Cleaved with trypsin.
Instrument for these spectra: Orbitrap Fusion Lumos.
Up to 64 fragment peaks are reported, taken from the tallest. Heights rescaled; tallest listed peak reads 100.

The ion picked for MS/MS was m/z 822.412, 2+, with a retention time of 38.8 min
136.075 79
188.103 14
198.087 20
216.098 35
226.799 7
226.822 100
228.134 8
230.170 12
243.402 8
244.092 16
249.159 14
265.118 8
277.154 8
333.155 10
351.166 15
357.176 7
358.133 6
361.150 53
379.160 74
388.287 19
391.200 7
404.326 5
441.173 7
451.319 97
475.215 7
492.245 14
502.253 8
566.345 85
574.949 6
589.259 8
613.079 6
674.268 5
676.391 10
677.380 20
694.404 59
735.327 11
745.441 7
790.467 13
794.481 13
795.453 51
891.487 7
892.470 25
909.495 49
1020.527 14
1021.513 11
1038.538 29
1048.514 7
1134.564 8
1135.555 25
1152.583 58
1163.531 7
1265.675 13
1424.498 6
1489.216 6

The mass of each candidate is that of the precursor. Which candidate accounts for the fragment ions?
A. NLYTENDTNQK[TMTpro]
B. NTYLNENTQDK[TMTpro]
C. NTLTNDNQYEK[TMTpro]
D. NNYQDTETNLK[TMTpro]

B. Matched b and y fragment ions: 8 for A, 12 for B, 2 for C and 1 for D.

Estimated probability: 99%
Annotation: {"y1": 451.319, "y2": 566.345, "y3": 694.404, "y4": 795.453, "y5": 909.495, "y6": 1038.538, "y7": 1152.583, "y8": 1265.675, "b2": 216.098, "b3": 379.160, "b4": 492.245, "b6": 735.327, "y3-18": 676.391, "y3-17": 677.380, "y5-18": 891.487, "y5-17": 892.470, "y6-18": 1020.527, "y6-17": 1021.513, "y7-18": 1134.564, "y7-17": 1135.555, "b2-18": 198.087, "b3-18": 361.150, "b4-17": 475.215, "b5-17": 589.259, "a2": 188.103, "a3": 351.166, "internal LN": 228.134, "internal NE": 244.092, "internal YL-28": 249.159, "internal TY": 265.118, "internal YL": 277.154, "internal LNE": 357.176, "internal NEN": 358.133, "internal YLN": 391.200, "Imm-Y": 136.075}